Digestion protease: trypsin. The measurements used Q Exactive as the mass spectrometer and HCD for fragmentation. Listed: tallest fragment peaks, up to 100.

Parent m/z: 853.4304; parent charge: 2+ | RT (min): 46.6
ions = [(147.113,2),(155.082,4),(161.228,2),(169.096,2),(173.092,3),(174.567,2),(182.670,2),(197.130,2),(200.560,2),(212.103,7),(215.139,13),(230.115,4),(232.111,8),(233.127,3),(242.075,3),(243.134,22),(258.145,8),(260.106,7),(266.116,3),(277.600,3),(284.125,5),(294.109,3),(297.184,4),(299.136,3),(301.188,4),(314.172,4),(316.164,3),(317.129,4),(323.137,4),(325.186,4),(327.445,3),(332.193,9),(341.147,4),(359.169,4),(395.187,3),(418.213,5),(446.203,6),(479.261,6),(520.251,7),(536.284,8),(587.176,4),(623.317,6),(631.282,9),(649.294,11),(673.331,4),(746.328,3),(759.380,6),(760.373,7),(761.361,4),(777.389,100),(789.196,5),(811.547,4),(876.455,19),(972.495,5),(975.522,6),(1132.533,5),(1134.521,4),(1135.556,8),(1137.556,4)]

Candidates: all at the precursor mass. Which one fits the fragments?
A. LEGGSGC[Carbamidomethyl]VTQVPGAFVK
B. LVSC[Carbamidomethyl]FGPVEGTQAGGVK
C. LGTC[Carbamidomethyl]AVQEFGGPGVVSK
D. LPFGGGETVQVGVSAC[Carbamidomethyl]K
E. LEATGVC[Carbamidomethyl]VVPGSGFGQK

E, namely LEATGVC[Carbamidomethyl]VVPGSGFGQK.

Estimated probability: 0.99
Fragment ions: y(1) 147.113; y(3) 332.193; y(4) 479.261; y(5) 536.284; y(6) 623.317; y(8) 777.389; y(9) 876.455; y(10) 975.522; y(11) 1135.556; b(2) 243.134; b(3) 314.172; y(2)-NH3 258.145; y(8)-H2O 759.380; a(2) 215.139; internal-PG 155.082; internal-AT 173.092; internal-VP 197.130; internal-ATG-H2O 212.103; internal-ATG 230.115; internal-VC[Carbamidomethyl]-CO 232.111; internal-VC[Carbamidomethyl] 260.106; internal-PGSG 299.136; internal-GVC[Carbamidomethyl] 317.129; internal-PGSGF 446.203